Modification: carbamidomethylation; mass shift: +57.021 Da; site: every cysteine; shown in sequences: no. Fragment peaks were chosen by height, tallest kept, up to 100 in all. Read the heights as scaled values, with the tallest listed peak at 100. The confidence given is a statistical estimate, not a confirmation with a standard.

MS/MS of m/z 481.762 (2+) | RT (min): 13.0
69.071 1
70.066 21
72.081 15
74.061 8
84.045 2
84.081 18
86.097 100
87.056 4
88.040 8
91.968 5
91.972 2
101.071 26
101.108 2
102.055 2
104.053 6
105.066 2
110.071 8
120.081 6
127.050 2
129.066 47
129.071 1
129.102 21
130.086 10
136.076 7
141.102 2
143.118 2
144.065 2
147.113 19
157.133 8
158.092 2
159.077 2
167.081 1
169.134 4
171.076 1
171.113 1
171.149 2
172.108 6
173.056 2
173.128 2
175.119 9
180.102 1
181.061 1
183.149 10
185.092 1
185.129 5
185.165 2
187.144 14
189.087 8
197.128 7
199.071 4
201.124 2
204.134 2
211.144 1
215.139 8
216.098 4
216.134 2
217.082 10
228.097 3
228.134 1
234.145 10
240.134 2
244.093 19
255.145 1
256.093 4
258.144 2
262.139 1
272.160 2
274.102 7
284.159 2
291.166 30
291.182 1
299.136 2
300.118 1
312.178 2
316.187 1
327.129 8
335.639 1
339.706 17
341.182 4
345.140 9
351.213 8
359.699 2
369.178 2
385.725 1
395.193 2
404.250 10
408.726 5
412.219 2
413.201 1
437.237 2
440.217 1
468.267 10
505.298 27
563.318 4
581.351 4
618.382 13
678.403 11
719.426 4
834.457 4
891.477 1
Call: ADGTITSIGK (fairly high, 90%) / AGDTITSIGK (very low, 10%)
Elemental formula: C40H71N11O16
Monoisotopic mass: 961.5080 Da
Intensity explained: 44%
Source protein: Uncharacterized protein (CGS59_09470, A0A2A7AXL5)
Residues: 8-17
Assignments (first sequence): 147.11 y_1+ +K, 204.13 y_2+ +G, 404.25 y_4+ +SI, 505.30 y_5+ +T, 618.38 y_6+ +I, 719.43 y_7+ +T, 891.48 y_9+ +DG, 244.09 b_3+ +ADG, 345.14 b_4+ +T, 129.10 y_1-H2O+, 130.09 y_1-NH3+, 351.21 y_7-H2O++, 437.24 y_9-H2O++, 327.13 b_4-H2O+, 440.22 b_5-H2O+, 159.08 a_2+, 216.10 a_3+, 240.13 int SIG-H2O, 256.09 int DGT-H2O, 258.14 int SIG, 272.16 int GTI, 274.10 int DGT, 316.19 int TIT, 74.06 imm. T, 84.08 imm. K-NH3, 86.10 imm. L/I, 88.04 imm. D, 101.11 imm. K

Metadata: The protease here was trypsin. The spectra come from Q Exactive, and fragmentation was by HCD.